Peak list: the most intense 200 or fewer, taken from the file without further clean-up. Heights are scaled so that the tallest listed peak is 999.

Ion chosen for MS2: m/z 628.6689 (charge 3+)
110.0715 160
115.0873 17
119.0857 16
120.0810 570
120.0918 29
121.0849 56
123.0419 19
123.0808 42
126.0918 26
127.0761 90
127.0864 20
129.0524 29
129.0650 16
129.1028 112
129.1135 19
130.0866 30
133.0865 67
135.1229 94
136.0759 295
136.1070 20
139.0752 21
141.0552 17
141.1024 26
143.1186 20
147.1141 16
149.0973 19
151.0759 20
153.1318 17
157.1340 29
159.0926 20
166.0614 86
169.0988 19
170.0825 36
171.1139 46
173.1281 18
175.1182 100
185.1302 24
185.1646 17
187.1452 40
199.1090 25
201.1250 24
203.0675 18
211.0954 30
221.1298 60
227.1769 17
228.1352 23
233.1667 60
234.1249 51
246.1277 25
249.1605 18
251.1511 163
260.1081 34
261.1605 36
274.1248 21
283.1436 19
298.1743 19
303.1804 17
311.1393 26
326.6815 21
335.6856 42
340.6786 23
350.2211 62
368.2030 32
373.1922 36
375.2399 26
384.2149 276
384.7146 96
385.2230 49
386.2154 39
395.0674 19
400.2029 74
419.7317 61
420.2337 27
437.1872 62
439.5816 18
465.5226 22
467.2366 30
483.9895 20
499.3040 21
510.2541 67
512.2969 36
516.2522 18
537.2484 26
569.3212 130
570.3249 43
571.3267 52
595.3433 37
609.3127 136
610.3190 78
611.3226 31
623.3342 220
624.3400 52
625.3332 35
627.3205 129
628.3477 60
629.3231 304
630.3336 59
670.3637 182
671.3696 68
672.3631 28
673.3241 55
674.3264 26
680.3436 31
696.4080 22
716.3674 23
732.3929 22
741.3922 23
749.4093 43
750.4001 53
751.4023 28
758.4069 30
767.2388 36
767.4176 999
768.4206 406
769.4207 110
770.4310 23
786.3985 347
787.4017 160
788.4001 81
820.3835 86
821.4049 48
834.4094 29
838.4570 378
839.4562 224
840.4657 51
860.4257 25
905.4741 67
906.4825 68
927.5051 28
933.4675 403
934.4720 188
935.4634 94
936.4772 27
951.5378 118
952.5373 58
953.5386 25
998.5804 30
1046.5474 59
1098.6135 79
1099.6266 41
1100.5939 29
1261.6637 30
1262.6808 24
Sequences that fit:
  IHVC(cam)LYFIAPTGHSLR - 0.99
PTMs: carbamidomethylation on C4 | Calculated mass: 1882.9876 Da | Precursor error: -1.5 ppm | Protein match: Septin-10 (Septin10, Q8C650)
Explained peaks: y1 (175.1182) | y3 (375.2399) | y4 (512.2969) | y5 (569.3212) | y6 (670.3637) | y6^2+ (335.6856) | y7 (767.4176) | y7^2+ (384.2149) | y8 (838.4570) | y8^2+ (419.7317) | y9 (951.5378) | y10 (1098.6135) | y11 (1261.6637) | b2 (251.1511) | b3 (350.2211) | b4 (510.2541) | b5 (623.3342) | b6 (786.3985) | b7 (933.4675) | b7^2+ (467.2366) | b8 (1046.5474) | y6-H2O^2+ (326.6815) | y7-H2O (749.4093) | y7-NH3 (750.4001) | a5 (595.3433) | a6 (758.4069) | a7 (905.4741) | int(AP-CO) (141.1024) | int(IA-CO) (157.1340) | int(AP) (169.0988) | int(PT-CO) (171.1139) | int(SL-CO) (173.1281) | int(IA) (185.1302) | int(PT) (199.1090) | int(SL) (201.1250) | int(FI-CO) (233.1667) | int(C(cam)L-CO) (246.1277) | int(VC(cam)) (260.1081) | int(FI) (261.1605) | int(C(cam)L) (274.1248) | int(YF-CO) (283.1436) | int(YF) (311.1393) | int(VC(cam)L) (373.1922) | int(C(cam)LY) (437.1872) | H immonium (110.0715) | F immonium (120.0810) | R immonium (129.1135) | Y immonium (136.0759) | F immonium isotope (121.0849) | y7^2+ isotope (384.7146) | y8^2+ isotope (420.2337) | y5 isotope (570.3249) | b5 isotope (624.3400) | y6 isotope (671.3696) | y7-NH3 isotope (751.4023) | y7 isotope (768.4206) | y7 2nd isotope (769.4207) | y7 3rd isotope (770.4310) | b6 isotope (787.4017) | b6 2nd isotope (788.4001) | y8 isotope (839.4562) | y8 2nd isotope (840.4657) | a7 isotope (906.4825) | b7 isotope (934.4720) | y9 isotope (952.5373) | y9 2nd isotope (953.5386) | y10 isotope (1099.6266)

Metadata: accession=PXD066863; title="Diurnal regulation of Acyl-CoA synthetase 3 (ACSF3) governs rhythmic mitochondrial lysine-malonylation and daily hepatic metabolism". The sample analysed here came from Mus musculus. Conditions of this sample: material: liver; genotype: Acsf3 knockdown (sh-Acsf3); time: 21 hour; extract: anti-malonyl-lysine antibody enrichment; spike-in: heavy SILAC liver reference mix. Proteolysis: trypsin. The mass spectrometer used was Orbitrap Exploris 480, with HCD as the fragmentation method.